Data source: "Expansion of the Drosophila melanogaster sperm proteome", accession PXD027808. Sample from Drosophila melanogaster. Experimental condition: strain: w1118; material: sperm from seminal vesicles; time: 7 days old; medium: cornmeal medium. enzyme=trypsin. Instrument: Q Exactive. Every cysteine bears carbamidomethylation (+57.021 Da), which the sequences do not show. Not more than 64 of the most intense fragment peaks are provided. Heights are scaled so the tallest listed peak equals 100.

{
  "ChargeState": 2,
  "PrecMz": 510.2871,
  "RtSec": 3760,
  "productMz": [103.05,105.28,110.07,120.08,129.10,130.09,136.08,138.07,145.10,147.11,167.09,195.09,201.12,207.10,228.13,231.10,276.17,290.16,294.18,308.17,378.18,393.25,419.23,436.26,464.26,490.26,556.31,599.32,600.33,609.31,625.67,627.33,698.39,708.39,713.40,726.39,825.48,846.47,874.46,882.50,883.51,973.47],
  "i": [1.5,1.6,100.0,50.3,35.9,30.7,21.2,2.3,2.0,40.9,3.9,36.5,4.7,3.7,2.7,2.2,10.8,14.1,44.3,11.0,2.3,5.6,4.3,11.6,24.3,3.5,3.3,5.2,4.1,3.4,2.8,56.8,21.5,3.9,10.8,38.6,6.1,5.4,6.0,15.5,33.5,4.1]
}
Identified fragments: 110.07 (immonium H), 120.08 (immonium F), 129.10 (y1-H2O), 130.09 (y1-NH3), 136.08 (immonium Y), 147.11 (y1), 167.09 (a2), 195.09 (b2), 228.13 (int(GIG)), 276.17 (y2-H2O), 290.16 (b3-H2O), 294.18 (y2), 308.17 (b3), 393.25 (y3), 436.26 (a5), 464.26 (b5), 556.31 (y4), 609.31 (b6-H2O), 627.33 (b6), 698.39 (a7), 726.39 (b7), 825.48 (y7), 882.50 (y8)
Ranked matches: {"HGIGVYVFK": "99%"}
Mods: none
Molecular formula: C50H74N12O11
Theoretical neutral mass: 1018.5600 Da
Protein: AT19426p (Rsph1, Q9VK29)
Protein positions: 61-69
Organism: Drosophila melanogaster
Measured neutral mass: 1018.560 Da
Stretches of unproven order: G4-V5